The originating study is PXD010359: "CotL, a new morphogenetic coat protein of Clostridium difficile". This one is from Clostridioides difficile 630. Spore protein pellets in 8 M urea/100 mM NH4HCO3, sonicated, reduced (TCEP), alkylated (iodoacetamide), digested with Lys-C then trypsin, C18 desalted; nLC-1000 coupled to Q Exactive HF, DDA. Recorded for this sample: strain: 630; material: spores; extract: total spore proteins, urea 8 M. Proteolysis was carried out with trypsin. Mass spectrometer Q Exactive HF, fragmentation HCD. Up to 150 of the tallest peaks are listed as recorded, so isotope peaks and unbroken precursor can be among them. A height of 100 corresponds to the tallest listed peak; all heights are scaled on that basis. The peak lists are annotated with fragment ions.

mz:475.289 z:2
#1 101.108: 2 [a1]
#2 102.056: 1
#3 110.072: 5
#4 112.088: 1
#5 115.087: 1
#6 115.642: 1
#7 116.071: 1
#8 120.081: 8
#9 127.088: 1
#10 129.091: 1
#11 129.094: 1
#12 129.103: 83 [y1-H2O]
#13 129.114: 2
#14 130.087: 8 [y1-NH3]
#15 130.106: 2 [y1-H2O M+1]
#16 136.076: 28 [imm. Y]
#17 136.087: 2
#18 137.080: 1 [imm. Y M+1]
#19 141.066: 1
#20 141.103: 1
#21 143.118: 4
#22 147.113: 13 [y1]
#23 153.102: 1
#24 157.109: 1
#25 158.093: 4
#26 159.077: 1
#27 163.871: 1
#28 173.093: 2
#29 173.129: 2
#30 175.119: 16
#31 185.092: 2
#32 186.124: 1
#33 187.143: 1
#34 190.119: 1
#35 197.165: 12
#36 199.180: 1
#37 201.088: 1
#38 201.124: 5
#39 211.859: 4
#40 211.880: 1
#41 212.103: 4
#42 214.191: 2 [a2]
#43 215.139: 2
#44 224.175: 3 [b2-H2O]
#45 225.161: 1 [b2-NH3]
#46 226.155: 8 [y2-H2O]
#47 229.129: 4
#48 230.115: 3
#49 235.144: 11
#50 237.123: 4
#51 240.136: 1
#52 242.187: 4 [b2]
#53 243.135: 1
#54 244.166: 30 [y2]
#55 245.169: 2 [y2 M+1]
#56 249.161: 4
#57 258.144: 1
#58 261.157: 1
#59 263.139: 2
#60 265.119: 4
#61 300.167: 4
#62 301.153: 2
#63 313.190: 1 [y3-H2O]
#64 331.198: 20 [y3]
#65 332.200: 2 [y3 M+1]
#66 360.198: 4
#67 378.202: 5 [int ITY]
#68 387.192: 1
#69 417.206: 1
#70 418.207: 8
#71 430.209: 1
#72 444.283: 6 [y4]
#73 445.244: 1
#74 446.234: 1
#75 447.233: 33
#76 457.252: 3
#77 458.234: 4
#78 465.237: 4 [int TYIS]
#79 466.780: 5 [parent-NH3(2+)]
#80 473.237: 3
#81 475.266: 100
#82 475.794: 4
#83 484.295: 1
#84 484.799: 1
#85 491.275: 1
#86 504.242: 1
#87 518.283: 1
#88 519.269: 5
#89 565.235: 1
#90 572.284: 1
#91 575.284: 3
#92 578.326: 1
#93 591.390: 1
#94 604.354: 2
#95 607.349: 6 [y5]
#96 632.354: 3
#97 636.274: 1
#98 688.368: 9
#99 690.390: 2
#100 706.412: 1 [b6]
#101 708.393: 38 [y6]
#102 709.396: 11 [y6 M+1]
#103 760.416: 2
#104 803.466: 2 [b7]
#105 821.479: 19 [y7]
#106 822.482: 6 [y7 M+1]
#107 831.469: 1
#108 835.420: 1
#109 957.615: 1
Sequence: KITYISPK
Est. probability: 99%
Elemental formula: C45H76N10O12
Monoisotopic mass: 948.5644 Da
Explained intensity: 48%
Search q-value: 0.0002
Taxon: Clostridioides difficile
Residues the ladder does not order: none